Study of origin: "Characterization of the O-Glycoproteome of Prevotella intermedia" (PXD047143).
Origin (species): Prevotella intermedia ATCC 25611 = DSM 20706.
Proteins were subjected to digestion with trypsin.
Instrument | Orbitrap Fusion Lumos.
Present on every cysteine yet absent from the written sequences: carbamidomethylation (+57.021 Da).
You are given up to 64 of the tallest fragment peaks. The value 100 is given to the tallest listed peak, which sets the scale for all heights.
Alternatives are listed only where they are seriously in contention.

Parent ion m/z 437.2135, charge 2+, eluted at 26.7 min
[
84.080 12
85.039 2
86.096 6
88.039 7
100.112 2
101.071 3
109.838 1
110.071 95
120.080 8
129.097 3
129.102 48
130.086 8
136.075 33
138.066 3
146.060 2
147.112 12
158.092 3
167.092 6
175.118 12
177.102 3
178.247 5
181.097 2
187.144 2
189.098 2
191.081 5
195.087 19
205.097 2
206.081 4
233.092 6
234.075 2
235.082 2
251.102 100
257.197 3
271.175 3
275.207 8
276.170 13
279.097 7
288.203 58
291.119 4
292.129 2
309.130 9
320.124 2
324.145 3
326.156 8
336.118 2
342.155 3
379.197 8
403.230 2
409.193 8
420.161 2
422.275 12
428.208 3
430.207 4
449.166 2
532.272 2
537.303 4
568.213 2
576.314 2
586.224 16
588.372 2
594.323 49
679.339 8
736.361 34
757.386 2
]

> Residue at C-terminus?
Arginine, i.e. R.

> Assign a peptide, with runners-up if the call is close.
HGFEDLR (99%)

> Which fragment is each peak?
* 110.07 = Imm-H
* 288.20 = y2
* 736.36 = y6
* 195.09 = b2
* 586.22 = b5
* 175.12 = y1
* 679.34 = y5
* 120.08 = Imm-F
* 88.04 = Imm-D
* 86.10 = Imm-L/I
* 167.09 = a2
* 428.21 = prec-H2O^2
* 271.18 = y2-NH3
* 324.15 = b3-H2O
* 177.10 = internal-GF-CO
* 158.09 = y1-NH3
* 342.16 = b3
* 205.10 = internal-GF
* 403.23 = y3
* 568.21 = b5-H2O
* 449.17 = internal-GFED
* 532.27 = y4